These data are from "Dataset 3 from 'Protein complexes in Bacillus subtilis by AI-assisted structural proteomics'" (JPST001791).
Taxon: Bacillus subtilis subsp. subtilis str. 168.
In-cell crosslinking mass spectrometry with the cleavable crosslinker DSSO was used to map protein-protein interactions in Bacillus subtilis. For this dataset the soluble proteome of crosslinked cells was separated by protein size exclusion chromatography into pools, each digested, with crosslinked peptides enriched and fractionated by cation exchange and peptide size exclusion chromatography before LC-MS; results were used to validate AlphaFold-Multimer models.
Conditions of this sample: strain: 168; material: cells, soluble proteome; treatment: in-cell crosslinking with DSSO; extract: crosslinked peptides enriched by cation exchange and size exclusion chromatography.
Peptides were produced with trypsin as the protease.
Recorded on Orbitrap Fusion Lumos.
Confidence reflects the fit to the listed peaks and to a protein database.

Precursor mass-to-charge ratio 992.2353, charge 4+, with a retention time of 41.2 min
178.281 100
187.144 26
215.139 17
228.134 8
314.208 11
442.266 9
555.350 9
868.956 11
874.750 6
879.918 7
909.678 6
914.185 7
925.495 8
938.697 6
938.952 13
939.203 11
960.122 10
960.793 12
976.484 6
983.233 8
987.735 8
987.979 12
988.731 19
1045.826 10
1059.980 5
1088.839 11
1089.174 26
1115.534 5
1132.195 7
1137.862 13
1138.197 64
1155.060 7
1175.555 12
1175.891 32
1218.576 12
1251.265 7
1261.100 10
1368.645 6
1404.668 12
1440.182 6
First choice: TIVQLFEEQAANTPDHTALQYEGESLTYRELNER
Confidence in the match: 90%
Chemical formula: C172H265N47O61
Intensity explained: 48%
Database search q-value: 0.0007
Source protein: Surfactin synthase subunit 1 (srfAA, P27206)
Residues: 1506-1539
Taxon: Bacillus subtilis
Neutral mass: 3964.912 Da
Fragment matches: 187.144: a2; 215.139: b2; 314.208: b3; 442.266: b4; 555.350: b5; 874.750: y22+++; 879.918: y14++; 938.697: y32++++; 938.952: y32++++ isotope; 939.203: y32++++ 2nd isotope; 960.122: y25+++; 987.735: precursor-H2O++++; 987.979: precursor-NH3++++; 1045.826: y27+++; 1088.839: y28+++; 1089.174: y28+++ isotope; 1137.862: y29+++; 1155.060: y19++; 1175.555: y30+++; 1175.891: y30+++ isotope; 1251.265: y32+++; 1261.100: y21++; 1368.645: y23++